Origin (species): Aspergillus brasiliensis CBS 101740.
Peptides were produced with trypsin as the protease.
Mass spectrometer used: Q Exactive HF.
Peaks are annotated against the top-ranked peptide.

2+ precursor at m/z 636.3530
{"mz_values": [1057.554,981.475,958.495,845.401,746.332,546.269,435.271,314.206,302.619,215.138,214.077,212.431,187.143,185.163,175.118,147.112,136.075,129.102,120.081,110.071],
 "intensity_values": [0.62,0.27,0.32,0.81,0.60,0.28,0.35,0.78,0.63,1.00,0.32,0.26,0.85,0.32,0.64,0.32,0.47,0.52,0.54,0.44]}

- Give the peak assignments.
  y1 (175.118), y5 (546.269), y7 (746.332), y8 (845.401), y9 (958.495), y10 (1057.554), b2 (215.138), b3 (314.206), a2 (187.143)

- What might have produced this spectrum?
  TIVIVAEGAQDR, 0.99

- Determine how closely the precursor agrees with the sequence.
  The expected m/z is 636.3513, making the error +2.6 ppm.